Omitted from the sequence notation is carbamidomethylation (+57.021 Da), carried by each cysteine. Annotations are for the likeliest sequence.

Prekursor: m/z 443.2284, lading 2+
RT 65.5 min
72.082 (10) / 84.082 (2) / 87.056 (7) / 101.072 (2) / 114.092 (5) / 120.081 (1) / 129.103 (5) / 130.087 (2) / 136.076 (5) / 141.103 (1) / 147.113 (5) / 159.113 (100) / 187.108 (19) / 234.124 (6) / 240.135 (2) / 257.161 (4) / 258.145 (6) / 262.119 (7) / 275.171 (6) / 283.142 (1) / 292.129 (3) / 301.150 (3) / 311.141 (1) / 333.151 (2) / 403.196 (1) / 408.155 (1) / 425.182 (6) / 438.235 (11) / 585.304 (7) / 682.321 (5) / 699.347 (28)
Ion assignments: 147.113 [y1 +K] | 275.171 [y2 +Q] | 438.235 [y3 +Y] | 585.304 [y4 +F] | 699.347 [y5 +N] | 187.108 [b2 +SV] | 301.150 [b3 +N] | 129.103 [y1-H2O] | 130.087 [y1-NH3] | 257.161 [y2-H2O] | 258.145 [y2-NH3] | 682.321 [y5-NH3] | 283.142 [b3-H2O] | 159.113 [a2] | 234.124 [int(NF-CO)] | 262.119 [int(NF)] | 292.129 [int(YQ)] | 311.141 [int(FY)] | 425.182 [int(NFY)] | 72.082 [imm(V)] | 84.082 [imm(K-NH3)] | 87.056 [imm(N)] | 101.072 [imm(Q)] | 120.081 [imm(F)] | 136.076 [imm(Y)]
Sequence: SVNFYQK
Probability correct: 0.99
PTMs: none
Chemical formula: C41H60N10O12
Precursor error: +3.4 ppm
Share of listed intensity explained: 95%
Backbone bonds with an ion: 5 of 6
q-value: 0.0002
From protein: RNA polymerase-associated protein CTR9 (CTR9, P89105)
Location: 787-793
Stretches of unproven order: S1-V2

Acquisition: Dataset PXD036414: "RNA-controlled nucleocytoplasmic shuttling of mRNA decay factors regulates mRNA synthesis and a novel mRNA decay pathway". Source species: Saccharomyces cerevisiae. The sample: treatment: anti-FLAG pull-down (bait Xrn1-FLAG); extract: SDS-PAGE in-gel tryptic digest. Proteins were digested with trypsin. The instrument in this experiment was Q Exactive; ions were fragmented by HCD.